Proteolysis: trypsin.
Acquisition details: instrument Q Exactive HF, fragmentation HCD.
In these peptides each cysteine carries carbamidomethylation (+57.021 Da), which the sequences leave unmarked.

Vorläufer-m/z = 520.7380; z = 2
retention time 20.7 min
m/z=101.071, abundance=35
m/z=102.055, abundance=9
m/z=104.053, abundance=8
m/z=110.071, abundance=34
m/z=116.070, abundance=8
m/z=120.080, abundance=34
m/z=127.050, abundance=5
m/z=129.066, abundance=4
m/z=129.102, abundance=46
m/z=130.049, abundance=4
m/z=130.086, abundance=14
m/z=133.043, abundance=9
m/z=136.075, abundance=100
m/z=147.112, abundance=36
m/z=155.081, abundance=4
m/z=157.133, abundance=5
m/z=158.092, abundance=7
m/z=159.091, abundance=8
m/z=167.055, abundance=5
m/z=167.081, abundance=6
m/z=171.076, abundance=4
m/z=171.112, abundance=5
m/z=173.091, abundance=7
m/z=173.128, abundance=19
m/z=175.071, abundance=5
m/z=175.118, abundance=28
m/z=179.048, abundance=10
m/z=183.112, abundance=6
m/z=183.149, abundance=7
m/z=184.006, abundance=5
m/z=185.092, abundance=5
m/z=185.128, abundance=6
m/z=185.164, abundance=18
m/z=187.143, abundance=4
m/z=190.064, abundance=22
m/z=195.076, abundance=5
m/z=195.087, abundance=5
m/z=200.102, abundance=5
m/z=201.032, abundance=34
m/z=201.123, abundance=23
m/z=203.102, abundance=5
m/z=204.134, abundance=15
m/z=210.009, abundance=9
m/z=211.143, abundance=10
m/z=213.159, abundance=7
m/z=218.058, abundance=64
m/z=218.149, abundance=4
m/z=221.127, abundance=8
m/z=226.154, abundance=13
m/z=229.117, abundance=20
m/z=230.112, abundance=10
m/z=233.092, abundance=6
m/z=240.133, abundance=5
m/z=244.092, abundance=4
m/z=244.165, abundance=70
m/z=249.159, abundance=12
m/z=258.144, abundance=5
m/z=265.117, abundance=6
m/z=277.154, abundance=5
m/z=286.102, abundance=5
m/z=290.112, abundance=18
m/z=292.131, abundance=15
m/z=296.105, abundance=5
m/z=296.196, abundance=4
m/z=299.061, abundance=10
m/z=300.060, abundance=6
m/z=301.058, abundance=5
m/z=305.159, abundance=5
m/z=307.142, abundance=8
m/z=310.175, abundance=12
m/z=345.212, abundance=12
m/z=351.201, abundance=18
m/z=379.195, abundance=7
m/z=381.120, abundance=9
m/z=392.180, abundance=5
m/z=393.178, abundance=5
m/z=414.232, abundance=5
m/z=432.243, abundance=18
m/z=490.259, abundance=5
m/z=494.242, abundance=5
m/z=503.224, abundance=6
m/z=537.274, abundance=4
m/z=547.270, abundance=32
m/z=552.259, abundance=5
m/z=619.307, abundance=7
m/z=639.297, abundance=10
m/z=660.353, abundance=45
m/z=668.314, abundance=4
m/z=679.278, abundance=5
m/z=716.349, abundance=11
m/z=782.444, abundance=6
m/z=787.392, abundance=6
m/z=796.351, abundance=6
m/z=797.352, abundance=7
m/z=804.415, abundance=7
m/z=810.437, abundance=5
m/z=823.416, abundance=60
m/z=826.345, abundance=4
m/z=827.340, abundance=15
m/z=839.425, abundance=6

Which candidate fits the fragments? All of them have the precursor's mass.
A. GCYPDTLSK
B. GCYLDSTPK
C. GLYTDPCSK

Answer: B (GCYLDSTPK).

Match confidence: very high, 99%
Annotated peaks: y1-H2O = 129.10, y1-NH3 = 130.09, immonium C(cam) = 133.04, immonium Y = 136.08, y1 = 147.11, a2 = 190.06, b2 = 218.06, y2-H2O = 226.15, y2 = 244.17, y3 = 345.21, b3 = 381.12, internal-YLD = 392.18, y4-H2O = 414.23, y4 = 432.24, y5 = 547.27, y6 = 660.35, y7 = 823.42